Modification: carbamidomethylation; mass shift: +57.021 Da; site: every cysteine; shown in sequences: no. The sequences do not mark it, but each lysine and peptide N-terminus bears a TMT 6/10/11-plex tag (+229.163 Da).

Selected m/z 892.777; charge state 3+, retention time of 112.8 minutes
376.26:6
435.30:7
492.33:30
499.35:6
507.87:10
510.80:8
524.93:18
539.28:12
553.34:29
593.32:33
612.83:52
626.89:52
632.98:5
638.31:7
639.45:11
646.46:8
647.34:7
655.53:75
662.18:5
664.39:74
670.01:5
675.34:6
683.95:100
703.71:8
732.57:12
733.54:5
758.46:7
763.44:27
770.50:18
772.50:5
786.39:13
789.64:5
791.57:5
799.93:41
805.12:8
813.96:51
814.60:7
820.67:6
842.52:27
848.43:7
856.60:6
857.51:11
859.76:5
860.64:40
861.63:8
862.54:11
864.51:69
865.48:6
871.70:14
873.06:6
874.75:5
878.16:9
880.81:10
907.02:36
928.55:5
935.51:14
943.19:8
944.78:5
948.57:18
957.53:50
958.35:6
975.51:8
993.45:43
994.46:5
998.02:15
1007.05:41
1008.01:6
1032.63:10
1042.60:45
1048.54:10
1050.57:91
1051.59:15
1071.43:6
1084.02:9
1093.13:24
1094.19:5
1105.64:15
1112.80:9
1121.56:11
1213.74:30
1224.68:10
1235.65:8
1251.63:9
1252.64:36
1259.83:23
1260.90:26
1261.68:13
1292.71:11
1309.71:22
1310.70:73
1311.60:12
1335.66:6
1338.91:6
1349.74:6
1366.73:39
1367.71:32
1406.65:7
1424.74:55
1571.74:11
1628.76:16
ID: GR[+14.0157]GFAGVCGFGGPYGETVATGPYR
Match probability: 0.80
Precursor neutral mass: 2675.309 Da
Ion assignments:
m/z 435.30: y3
m/z 492.33: y4
m/z 524.93: b8++
m/z 553.34: b9++
m/z 593.32: y5
m/z 626.89: b10++
m/z 655.53: b11++
m/z 664.39: y6
m/z 683.95: b12++
m/z 732.57: b5 or b13++
m/z 763.44: y7
m/z 772.50: b6-NH3
m/z 786.39: y15++
m/z 789.64: b6
m/z 805.12: b14-H2O++
m/z 813.96: b14++
m/z 842.52: b15++
m/z 864.51: y8
m/z 865.48: y8 iso1
m/z 907.02: b16++
m/z 935.51: y18-H2O++
m/z 944.78: y18++
m/z 948.57: b17-H2O++
m/z 957.53: b17++
m/z 975.51: y9-H2O
m/z 993.45: y9
m/z 994.46: y9 iso1
m/z 998.02: b18-H2O++
m/z 1007.05: b18++
m/z 1032.63: y10-H2O
m/z 1042.60: b19++
m/z 1048.54: b8
m/z 1050.57: y10
m/z 1051.59: y10 iso1
m/z 1084.02: b20-H2O++
m/z 1093.13: b20++
m/z 1105.64: b9
m/z 1112.80: b21-H2O++
m/z 1121.56: b21++
m/z 1213.74: y11
m/z 1224.68: a10
m/z 1235.65: b10-NH3
m/z 1251.63: b23++
m/z 1252.64: b10
m/z 1292.71: b11-NH3 or y12-H2O
m/z 1309.71: b11
m/z 1310.70: y12
m/z 1311.60: y12 iso1
m/z 1366.73: b12
m/z 1424.74: y14
m/z 1571.74: y15
m/z 1628.76: y16

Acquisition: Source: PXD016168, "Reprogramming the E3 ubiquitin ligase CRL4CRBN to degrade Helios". Derived from Homo sapiens. Conditions of this sample: run type: fraction series; strain: Jurkat; material: cells; health: T-cell acute lymphoblastic leukemia cell line; time: 4 hours; tmt channels: vehicle (DMSO) x3, ALV1 1 µM, ALV2 1 µM; fraction: 10. For digestion, trypsin was used. Acquisition details: instrument Orbitrap Fusion Lumos, fragmentation CID. Low-resolution MS/MS; allow 0.5 m/z on fragment masses.